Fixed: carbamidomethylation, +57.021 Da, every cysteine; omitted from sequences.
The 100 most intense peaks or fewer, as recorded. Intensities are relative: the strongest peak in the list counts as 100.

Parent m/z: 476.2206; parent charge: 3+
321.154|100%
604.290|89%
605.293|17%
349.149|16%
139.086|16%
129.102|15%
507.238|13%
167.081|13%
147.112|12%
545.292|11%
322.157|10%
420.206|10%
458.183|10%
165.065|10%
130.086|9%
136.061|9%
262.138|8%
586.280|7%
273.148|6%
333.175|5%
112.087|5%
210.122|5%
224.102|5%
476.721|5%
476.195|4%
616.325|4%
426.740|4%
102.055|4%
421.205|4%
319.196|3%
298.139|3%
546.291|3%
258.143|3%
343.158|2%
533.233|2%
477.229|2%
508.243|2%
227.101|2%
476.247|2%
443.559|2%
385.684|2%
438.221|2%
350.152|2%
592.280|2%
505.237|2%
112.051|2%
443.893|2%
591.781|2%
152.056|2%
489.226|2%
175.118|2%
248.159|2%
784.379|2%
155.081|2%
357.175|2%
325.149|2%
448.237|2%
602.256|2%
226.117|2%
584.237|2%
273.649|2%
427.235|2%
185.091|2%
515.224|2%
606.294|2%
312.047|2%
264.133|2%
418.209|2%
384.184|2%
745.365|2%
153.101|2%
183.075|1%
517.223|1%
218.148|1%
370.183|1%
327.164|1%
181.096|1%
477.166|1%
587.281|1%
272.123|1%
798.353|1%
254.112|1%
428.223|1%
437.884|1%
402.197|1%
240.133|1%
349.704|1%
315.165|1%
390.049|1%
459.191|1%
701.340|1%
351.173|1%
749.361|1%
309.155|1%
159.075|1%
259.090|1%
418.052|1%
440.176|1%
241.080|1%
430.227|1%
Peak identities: 102.055 [imm E]; 129.102 [y1-H2O]; 130.086 [y1-NH3]; 147.112 [y1]; 240.133 [b2-H2O]; 248.159 [y2]; 258.143 [b2]; 273.148 [y5²⁺]; 273.649 [y5²⁺ iso1]; 319.196 [y3]; 327.164 [b3-H3PO4]; 357.175 [b6-H3PO4²⁺]; 430.227 [y4-H2O]; 443.559 [precursor-H3PO4³⁺]; 443.893 [precursor-H3PO4³⁺ iso1]; 448.237 [y4]; 545.292 [y5]; 546.291 [y5 iso1]; 591.781 [b11-H3PO4²⁺]; 592.280 [b11-H3PO4²⁺ iso1]; 616.325 [y6]; 745.365 [y7]; 784.379 [b7-H3PO4]
Rank 1: KES[+79.9663]KEEAPEATK
Match probability: 90%
PTMs: phosphorylation on S3 | Cleavages seen: 8 of 11 | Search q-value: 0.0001 | Species: Rattus norvegicus | Precursor neutral mass: 1425.640 Da

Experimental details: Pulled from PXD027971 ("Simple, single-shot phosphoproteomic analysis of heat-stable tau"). The study covers Macaca mulatta and Rattus norvegicus. Proteolysis was carried out with trypsin. These spectra were measured on Q Exactive.